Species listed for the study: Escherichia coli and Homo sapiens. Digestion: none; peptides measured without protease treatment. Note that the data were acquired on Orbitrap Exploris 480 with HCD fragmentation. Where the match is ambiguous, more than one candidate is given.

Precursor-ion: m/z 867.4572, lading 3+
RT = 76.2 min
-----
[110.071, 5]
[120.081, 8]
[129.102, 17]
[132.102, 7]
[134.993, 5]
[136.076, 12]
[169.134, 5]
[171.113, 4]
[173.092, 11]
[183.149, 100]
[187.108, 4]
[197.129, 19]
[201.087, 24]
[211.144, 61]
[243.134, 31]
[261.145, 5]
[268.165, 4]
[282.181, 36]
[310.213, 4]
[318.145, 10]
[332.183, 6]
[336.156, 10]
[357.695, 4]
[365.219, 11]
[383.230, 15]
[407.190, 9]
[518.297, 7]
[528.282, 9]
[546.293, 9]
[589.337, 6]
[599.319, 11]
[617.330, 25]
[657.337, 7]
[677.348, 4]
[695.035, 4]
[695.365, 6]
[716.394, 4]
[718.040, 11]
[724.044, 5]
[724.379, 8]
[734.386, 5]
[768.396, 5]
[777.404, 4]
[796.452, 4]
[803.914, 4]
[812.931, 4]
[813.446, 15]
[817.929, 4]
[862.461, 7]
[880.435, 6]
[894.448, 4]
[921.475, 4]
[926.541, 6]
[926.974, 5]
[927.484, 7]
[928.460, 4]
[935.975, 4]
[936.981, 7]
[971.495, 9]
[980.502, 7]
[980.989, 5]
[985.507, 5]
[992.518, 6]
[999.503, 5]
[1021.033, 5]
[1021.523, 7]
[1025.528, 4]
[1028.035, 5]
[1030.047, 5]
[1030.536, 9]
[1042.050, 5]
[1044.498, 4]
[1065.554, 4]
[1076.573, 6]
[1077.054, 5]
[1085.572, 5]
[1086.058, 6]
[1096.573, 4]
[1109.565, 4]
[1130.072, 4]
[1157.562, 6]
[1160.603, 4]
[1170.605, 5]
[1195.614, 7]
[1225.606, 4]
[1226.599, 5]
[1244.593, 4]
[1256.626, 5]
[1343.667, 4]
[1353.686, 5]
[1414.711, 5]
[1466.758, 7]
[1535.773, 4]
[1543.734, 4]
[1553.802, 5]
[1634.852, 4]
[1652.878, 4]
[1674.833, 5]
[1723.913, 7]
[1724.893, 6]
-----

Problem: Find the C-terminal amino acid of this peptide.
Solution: Leucine or isoleucine, symbol L/I.

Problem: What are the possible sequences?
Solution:
* PLATYAPVISAEKAYHEQLSVAEI (0.99)

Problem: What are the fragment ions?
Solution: 110.071 = Imm-H, 132.102 = y1, 136.076 = Imm-Y, 169.134 = internal PV-CO, 171.113 = internal VA, 173.092 = internal AT, 183.149 = a2, 187.108 = internal SV, 197.129 = internal PV, 201.087 = internal AE, 211.144 = b2, 243.134 = y2-H2O, 261.145 = y2, 268.165 = internal APV, 282.181 = b3, 310.213 = internal PVI, 318.145 = internal ATY-H2O, 332.183 = y3, 336.156 = internal ATY, 365.219 = b4-H2O, 383.230 = b4, 407.190 = internal ATYA, 518.297 = a5, 528.282 = b5-H2O, 546.293 = b5, 589.337 = a6, 599.319 = b6-H2O, 617.330 = b6, 813.446 = b8, 894.448 = y16(2+), 921.475 = b17(2+), 926.541 = b9, 985.507 = b18(2+), 992.518 = y18(2+), 1025.528 = y9, 1028.035 = y19(2+), 1042.050 = b19(2+), 1076.573 = b20-H2O(2+), 1077.054 = b20-NH3(2+), 1085.572 = b20(2+), 1109.565 = y20(2+), 1170.605 = b22(2+), 1195.614 = y22(2+), 1674.833 = y15